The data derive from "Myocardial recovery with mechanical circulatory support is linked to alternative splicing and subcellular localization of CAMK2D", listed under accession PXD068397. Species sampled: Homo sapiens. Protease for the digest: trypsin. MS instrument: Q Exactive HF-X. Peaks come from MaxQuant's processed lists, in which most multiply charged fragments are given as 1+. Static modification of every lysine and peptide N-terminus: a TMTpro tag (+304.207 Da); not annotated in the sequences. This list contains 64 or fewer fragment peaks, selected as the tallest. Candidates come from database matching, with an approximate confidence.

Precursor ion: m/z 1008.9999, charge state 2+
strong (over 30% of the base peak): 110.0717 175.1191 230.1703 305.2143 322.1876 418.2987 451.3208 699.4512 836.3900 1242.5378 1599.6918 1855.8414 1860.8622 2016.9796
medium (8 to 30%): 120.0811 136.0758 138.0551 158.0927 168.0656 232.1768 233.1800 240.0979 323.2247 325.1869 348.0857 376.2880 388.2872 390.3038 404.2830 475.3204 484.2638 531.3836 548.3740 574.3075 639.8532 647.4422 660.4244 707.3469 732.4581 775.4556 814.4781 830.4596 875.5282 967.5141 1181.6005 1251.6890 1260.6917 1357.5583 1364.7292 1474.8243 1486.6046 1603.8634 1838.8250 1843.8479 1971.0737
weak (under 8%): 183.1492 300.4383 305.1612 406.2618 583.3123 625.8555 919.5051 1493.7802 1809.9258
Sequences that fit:
1. ILEDSGFDEQQEFR (secure, 99%)
Mods: only the fixed ones | Mass error: +4.5 ppm | Cleavages seen: 9 of 13 | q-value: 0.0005 | Neutral mass: 2015.985 Da
Annotated peaks: [(120.0811, "imm(F)"), (158.0927, "y1-17"), (175.1191, "y1"), (305.1612, "y2-17"), (305.2143, "intact tag"), (322.1876, "y2"), (390.3038, "a1"), (418.2987, "b1"), (531.3836, "b2"), (660.4244, "b3"), (707.3469, "y5"), (775.4556, "b4"), (836.3900, "y6"), (919.5051, "b6"), (1181.6005, "b8"), (1242.5378, "y10"), (1357.5583, "y11"), (1486.6046, "y12"), (1599.6918, "y13"), (2016.9796, "precursor")]